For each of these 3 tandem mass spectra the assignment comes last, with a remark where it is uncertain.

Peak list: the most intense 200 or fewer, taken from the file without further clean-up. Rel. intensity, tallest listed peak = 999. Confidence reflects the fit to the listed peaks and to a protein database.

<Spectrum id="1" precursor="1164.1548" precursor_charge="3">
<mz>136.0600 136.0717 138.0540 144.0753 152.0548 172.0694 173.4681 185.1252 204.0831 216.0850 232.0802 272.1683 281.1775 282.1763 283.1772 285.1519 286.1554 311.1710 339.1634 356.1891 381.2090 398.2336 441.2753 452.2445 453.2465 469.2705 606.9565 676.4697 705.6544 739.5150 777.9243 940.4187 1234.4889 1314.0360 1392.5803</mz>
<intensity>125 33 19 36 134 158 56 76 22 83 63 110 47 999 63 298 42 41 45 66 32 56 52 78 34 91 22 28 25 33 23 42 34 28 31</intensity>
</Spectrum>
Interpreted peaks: no ion series assigned
Interpretation: unassigned
Neutral mass: 3489.443 Da

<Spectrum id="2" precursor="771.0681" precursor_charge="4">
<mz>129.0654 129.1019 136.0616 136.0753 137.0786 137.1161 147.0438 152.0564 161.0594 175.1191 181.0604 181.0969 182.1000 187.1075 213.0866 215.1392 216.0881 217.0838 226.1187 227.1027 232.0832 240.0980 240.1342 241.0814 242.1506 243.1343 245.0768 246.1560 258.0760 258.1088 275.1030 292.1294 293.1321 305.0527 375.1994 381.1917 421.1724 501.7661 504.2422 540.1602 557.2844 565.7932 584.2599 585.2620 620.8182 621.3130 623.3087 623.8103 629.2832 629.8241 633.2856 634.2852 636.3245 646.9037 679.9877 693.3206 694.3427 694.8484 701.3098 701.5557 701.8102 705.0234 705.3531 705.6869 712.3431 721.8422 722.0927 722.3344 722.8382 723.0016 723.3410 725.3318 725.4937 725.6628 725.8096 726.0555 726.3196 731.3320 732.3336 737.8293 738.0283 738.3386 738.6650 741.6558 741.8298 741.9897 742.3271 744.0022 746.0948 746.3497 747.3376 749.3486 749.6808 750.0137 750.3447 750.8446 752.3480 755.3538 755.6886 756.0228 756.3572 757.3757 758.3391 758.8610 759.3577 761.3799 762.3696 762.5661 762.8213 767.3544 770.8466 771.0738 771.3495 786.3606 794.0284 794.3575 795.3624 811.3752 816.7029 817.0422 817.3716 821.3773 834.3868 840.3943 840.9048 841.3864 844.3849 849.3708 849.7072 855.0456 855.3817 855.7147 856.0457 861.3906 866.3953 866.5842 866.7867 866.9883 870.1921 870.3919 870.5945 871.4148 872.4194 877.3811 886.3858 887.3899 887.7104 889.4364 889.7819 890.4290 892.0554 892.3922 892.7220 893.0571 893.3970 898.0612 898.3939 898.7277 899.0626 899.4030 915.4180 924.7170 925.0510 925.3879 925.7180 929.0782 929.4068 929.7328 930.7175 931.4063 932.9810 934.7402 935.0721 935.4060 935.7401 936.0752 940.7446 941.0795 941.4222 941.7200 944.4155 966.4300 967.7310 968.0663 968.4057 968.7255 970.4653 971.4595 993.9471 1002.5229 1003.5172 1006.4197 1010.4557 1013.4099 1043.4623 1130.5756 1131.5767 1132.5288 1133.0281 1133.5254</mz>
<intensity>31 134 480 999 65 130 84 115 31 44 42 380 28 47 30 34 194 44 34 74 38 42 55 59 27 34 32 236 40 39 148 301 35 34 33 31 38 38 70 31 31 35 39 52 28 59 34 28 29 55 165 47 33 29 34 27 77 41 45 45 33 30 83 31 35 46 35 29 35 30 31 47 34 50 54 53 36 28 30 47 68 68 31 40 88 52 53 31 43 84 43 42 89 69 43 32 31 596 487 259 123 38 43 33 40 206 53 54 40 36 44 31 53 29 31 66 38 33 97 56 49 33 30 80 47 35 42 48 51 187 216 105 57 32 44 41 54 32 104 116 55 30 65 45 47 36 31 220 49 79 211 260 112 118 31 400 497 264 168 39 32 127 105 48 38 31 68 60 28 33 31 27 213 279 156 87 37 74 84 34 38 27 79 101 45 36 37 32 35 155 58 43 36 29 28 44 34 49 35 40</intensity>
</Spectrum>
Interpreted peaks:
ion	m/z
y1 +R	175.1191
y2 +A	246.1560
y3 +E	375.1994
y4 +E	504.2422
y5 +E	633.2856
y6 +K	761.3799
y6^2	381.1917
y7 +Q	889.4364
y8 +L	1002.5229
y8^2	501.7661
y9 +Q	1130.5756
y9^2	565.7932
y10^2 +Q	629.8241
y11^2 +E	694.3427
y12^2 +E	758.8610
y13^2 +Y	840.3943
y16^3 +RSD	679.9877
y17^3 +E	723.0016
y18^2 +P	1132.5288
y18^3	755.3538
y21^3 +DS[Phospho]D	887.7104
y22^3 +E	930.7175
b2 +YQ	292.1294
b3 +E	421.1724
y7-NH3	872.4194
y9-NH3^2	557.2844
y10-H2O^2	620.8182
y10-NH3^2	621.3130
b2-NH3	275.1030
parent^4	771.0738
int PERSD	585.2620
imm. Y	136.0753
imm. Y+i	137.0786
b2+i	293.1321
y5+i	634.2852
y11^2+i	694.8484
y17^3+i	723.3410
y18^3+i	755.6886
y18^3+2i	756.0228
y18^3+3i	756.3572
y12^2+i	759.3577
y13^2+i	840.9048
y7+i	890.4290
y8+i	1003.5172
y9+i	1131.5767
y18^2+i	1133.0281
y18^2+2i	1133.5254
Interpretation: YQEDS[Phospho]DPERSDYEEQQLQKEEEAR
Confidence in the match: 85%
Competing matches: YQEDSDPERS[Phospho]DYEEQQLQKEEEAR, 10%
Error: -2.8 ppm
Protein's organism: Homo sapiens
Neutral mass: 3080.243 Da

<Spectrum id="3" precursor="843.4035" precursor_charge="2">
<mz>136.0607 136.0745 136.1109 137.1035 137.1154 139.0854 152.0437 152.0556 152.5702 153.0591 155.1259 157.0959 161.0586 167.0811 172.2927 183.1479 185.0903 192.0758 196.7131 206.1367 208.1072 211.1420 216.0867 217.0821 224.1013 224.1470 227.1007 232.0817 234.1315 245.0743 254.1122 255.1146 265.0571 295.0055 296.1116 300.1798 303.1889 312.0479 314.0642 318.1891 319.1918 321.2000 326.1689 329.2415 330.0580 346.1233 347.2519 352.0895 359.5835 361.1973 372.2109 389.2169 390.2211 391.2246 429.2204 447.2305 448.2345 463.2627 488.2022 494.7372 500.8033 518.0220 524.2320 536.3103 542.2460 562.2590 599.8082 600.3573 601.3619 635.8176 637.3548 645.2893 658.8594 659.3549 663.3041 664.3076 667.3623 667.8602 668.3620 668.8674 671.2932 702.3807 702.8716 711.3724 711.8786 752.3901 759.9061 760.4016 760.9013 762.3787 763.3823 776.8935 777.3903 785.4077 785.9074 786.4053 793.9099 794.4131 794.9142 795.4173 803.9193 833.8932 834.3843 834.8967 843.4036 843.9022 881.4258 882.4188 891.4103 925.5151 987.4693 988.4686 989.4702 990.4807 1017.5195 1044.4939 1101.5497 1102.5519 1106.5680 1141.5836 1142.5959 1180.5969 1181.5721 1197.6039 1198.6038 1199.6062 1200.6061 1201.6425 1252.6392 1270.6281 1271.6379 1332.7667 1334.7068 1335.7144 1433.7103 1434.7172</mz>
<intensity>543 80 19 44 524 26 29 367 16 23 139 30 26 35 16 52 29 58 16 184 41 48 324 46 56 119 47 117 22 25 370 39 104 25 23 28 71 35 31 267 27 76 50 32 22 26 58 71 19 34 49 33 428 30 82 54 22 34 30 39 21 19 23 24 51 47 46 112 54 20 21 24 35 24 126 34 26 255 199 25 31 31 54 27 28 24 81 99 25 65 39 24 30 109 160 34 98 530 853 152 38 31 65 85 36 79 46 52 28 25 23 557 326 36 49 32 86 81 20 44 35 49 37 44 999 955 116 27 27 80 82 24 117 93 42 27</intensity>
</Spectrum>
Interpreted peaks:
ion	m/z
y1 +K[Label:13C(6)15N(2)]	155.1259
y2 +Y	318.1891
y3 +E	447.2305
y4 +D	562.2590
y5 +T	663.3041
y6 +V	762.3787
y7 +E	891.4103
y8 +P	988.4686
y8^2	494.7372
y9 +L	1101.5497
y10 +P	1198.6038
y10^2	599.8082
y11 +K[Label:13C(6)15N(2)]	1334.7068
y11^2	667.8602
y12^2 +S	711.3724
y13^2 +P	759.9061
b2 +S[Phospho]P	265.0571
b3 +S	352.0895
b4 +K[Label:13C(6)15N(2)]	488.2022
y1-H2O	137.1154
y2-H2O	300.1798
y3-H2O	429.2204
y5-H2O	645.2893
y10-H2O	1180.5969
y10-NH3	1181.5721
y11-H2O^2	658.8594
b2-H3PO4	167.0811
b3-H3PO4	254.1122
b4-H3PO4	390.2211
b6-H3PO4	600.3573
b9-H3PO4	925.5151
b9-H3PO4^2	463.2627
b11-H3PO4	1141.5836
b12-H3PO4	1270.6281
b12-H3PO4^2	635.8176
b13-H3PO4	1433.7103
parent-H3PO4^2	794.4131
parent^2	843.4036
int PS-CO	157.0959
int PL-CO	183.1479
int PS	185.0903
int SK[Label:13C(6)15N(2)]-H2O	206.1367
int PL	211.1420
int TD	217.0821
int SK[Label:13C(6)15N(2)]	224.1470
int PE	227.1007
int DE	245.0743
int PSK[Label:13C(6)15N(2)]-H2O	303.1889
int PSK[Label:13C(6)15N(2)]	321.2000
int PEV	326.1689
int TDE	346.1233
int K[Label:13C(6)15N(2)]PL	347.2519
int PLPEV	536.3103
int PEVTD	542.2460
int PLPEVT	637.3548
int PEVTDE	671.2932
imm. Y	136.0745
b3-H3PO4+i	255.1146
y2+i	319.1918
b4-H3PO4+i	391.2246
y3+i	448.2345
b6-H3PO4+i	601.3619
y11-H2O^2+i	659.3549
y5+i	664.3076
y11^2+i	668.3620
y11^2+2i	668.8674
y12^2+i	711.8786
y13^2+i	760.4016
y13^2+2i	760.9013
y6+i	763.3823
parent-H3PO4^2+i	794.9142
parent-H3PO4^2+2i	795.4173
y8+i	989.4702
y8+2i	990.4807
y9+i	1102.5519
b11-H3PO4+i	1142.5959
y10+i	1199.6062
y10+2i	1200.6061
b12-H3PO4+i	1271.6379
y11+i	1335.7144
b13-H3PO4+i	1434.7172
Interpretation: S[Phospho]PSK[Label:13C(6)15N(2)]PLPEVTDEYK[Label:13C(6)15N(2)]
Confidence in the match: 99%
Error: -0.4 ppm
Protein's organism: Homo sapiens
Neutral mass: 1684.792 Da

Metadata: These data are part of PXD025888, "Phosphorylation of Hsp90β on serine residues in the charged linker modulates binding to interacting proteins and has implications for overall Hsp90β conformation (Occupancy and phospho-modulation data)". Sample source (organism): Homo sapiens. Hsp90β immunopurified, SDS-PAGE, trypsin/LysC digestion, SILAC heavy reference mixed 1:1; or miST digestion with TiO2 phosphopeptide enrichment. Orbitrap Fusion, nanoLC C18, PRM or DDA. The mass spectrometer used for acquisition was Orbitrap Fusion.